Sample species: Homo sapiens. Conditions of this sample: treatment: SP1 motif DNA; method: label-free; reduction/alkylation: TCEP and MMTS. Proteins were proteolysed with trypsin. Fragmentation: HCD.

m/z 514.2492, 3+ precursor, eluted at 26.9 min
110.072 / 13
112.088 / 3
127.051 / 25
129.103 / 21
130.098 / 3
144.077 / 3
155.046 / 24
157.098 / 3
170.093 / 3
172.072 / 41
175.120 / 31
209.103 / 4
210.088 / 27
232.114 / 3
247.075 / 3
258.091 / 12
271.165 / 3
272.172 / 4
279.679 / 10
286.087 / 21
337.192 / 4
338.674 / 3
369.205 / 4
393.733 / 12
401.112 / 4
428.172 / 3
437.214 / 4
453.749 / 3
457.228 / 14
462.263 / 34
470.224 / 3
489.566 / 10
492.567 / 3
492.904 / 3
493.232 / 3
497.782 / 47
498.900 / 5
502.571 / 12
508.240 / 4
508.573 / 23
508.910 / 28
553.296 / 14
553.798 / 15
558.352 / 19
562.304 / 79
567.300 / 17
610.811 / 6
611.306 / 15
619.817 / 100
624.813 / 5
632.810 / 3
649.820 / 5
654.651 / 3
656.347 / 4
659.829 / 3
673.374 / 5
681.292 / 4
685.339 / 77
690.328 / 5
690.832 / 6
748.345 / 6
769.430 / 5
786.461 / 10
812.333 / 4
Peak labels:
| m/z | ion |
|---|---|
| 619.817 | y10²⁺ |
| 562.304 | y9²⁺ |
| 685.339 | y11²⁺ |
| 497.782 | y8²⁺ |
| 172.072 | b2 |
| 462.263 | y7²⁺ |
| 175.120 | y1 |
| 508.910 | prec-NH3³⁺ M+1 |
| 155.046 | b2-NH3 |
| 508.573 | prec-NH3³⁺ |
| 286.087 | b3-NH3 |
| 558.352 | y4 |
| 553.798 | y9-H2O²⁺ M+1 |
| 611.306 | y10-NH3²⁺ |
| 457.228 | y11³⁺ |
| 553.296 | y9-H2O²⁺ |
| 110.072 | H immonium |
| 393.733 | y6²⁺ |
| 279.679 | y4²⁺ |
| 786.461 | y6 |
| 610.811 | y10-H2O²⁺ |
| 673.374 | y5 |
| 769.430 | y6-NH3 |
| 656.347 | y5-NH3 |
| 209.103 | AH internal |
| 337.192 | y5²⁺ |
| 401.112 | b4-NH3 |
| 437.214 | AHID internal |
| 453.749 | y7-NH3²⁺ |
| 112.088 | R-NH3 immonium |
| 247.075 | MD internal |
| 144.077 | a2 |
| 271.165 | y4-NH3²⁺ |
Possible peptides:
* GNMDEAHIDQVRR 99%
PTMs: none
Chemical formula: C61H101N23O22S
Calculated mass: 1539.7212 Da
Precursor mass error: +2.9 ppm
Backbone bonds with an ion: 9 of 12